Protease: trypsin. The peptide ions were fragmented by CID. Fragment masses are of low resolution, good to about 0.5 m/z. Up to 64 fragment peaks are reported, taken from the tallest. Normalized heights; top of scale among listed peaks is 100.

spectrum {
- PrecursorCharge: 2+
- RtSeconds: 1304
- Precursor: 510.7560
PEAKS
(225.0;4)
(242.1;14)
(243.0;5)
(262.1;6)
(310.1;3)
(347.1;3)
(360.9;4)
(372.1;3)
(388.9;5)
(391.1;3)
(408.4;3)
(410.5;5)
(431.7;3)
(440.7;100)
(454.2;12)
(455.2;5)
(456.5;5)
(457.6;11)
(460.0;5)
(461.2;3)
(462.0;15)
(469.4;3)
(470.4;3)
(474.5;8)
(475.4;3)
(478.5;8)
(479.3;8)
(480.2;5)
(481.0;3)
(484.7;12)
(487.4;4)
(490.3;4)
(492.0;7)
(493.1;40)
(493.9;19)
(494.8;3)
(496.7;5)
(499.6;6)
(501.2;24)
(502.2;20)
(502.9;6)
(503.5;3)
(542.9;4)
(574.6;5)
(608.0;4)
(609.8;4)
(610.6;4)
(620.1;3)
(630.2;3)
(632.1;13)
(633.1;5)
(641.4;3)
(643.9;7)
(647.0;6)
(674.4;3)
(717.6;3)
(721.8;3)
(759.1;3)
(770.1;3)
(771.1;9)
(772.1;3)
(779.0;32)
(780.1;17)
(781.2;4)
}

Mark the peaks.
| m/z | ion |
|---|---|
| 225.0 | b2-NH3 |
| 242.1 | b2 |
| 262.1 | y2 |
| 372.1 | b3-NH3 |
| 388.9 | b3 |
| 391.1 | y3 |
| 454.2 | y8++ |
| 462.0 | y4 |
| 630.2 | b6 |
| 632.1 | y6 |
| 633.1 | y6 13C |
| 759.1 | b7 |
| 779.0 | y7 |
| 780.1 | y7 13C |

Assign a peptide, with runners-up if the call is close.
{"LQM(ox)GLAEDK": "good, 95%"}